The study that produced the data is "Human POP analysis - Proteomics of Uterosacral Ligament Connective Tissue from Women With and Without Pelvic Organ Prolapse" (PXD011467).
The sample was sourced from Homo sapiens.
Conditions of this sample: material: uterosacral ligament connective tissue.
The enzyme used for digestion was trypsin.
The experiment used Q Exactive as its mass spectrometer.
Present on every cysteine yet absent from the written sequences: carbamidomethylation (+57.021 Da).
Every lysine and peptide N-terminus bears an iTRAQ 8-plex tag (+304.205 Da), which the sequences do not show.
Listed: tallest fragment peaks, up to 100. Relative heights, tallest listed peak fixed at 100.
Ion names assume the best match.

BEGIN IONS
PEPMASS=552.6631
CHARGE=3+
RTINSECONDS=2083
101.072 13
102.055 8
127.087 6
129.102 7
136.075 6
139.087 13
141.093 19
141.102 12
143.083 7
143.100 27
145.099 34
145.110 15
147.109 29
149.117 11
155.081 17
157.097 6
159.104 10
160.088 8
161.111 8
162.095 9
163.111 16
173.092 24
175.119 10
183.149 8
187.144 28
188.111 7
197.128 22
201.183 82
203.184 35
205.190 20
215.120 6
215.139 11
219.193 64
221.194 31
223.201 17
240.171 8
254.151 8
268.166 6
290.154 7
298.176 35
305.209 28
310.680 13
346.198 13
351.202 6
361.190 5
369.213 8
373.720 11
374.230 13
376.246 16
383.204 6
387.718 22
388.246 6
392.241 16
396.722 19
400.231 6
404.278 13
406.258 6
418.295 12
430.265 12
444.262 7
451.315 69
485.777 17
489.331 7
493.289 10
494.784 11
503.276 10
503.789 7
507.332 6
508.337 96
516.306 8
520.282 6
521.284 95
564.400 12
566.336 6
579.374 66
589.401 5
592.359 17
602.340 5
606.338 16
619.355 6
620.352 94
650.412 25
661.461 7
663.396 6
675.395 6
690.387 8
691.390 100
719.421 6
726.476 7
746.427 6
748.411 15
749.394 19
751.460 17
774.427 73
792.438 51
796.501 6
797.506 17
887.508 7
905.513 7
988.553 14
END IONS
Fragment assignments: y_1 +K = 451.315 | y_2 +G = 508.337 | y_3 +A = 579.374 | y_4 +A = 650.412 | y_5 +T = 751.460 | b_1 +S = 392.241 | b_2 +E = 521.284 | b_3 +V = 620.352 | b_4 +A = 691.390 | b_5 +T = 792.438 | b_6 +L = 905.513 | b_2-H2O = 503.276 | b_3-H2O = 602.340 | b_5-H2O = 774.427 | b_6-H2O = 887.508 | b_7-H2O = 988.553 | a_2 = 493.289 | a_3 = 592.359 | a_4 = 663.396 | internal AT-H2O = 155.081 | internal AT = 173.092 | internal TL-CO = 187.144 | internal TL-H2O = 197.128 | internal TL = 215.139 | imm E = 102.055 | intact tag = 305.209
Top candidate: SEVATLTAAGK [99%]
Modifications: only the fixed ones
Formula: C58[13C]14H126N18[15N]2O23
Explained intensity: 48%
Bonds covered: 10 of 10
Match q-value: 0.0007
Source protein: ATP synthase F(1) complex subunit gamma, mitochondrial (ATP5F1C, P36542)
Residues: 116-126
Species: Homo sapiens
Measured neutral mass: 1654.967 Da
Order not fixed by the main ion series: none